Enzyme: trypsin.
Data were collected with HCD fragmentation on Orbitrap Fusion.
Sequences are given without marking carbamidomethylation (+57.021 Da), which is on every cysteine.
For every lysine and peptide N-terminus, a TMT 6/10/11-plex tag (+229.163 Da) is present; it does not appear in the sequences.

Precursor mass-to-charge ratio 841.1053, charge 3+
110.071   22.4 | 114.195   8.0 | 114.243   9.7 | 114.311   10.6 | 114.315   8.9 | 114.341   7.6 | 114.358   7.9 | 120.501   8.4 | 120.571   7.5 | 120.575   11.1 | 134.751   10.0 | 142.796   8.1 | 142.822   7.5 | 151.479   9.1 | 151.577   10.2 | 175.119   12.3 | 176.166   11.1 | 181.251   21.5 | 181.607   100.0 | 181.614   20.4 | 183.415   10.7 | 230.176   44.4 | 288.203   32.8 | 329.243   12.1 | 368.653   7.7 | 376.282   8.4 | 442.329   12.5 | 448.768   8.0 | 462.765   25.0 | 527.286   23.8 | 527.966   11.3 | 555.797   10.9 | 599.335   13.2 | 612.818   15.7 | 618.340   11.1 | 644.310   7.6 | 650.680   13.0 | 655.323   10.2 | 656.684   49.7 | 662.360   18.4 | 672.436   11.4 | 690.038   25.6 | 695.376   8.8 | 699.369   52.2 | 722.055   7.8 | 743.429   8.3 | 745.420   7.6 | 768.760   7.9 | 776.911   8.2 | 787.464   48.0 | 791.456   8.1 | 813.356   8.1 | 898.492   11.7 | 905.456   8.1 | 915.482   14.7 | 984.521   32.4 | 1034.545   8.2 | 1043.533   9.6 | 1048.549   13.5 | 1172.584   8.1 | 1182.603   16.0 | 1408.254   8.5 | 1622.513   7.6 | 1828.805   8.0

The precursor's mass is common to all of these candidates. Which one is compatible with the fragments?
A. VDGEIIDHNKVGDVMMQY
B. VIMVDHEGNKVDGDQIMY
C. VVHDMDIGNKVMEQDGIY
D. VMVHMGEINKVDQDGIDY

VIMVDHEGNKVDGDQIMY, choice B. Series b and y, matched ions: 1 for A, 12 for B, 1 for C and 1 for D.

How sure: 0.99
Fragment ions: 329.243 is b1, 442.329 is b2, 672.436 is b4, 787.464 is b5, 462.765 is b6²⁺, 527.286 is b7²⁺, 555.797 is b8²⁺, 612.818 is b9²⁺, 791.456 is b10²⁺, 898.492 is b12²⁺, 984.521 is b14²⁺, 1048.549 is b15²⁺, 110.071 is immonium H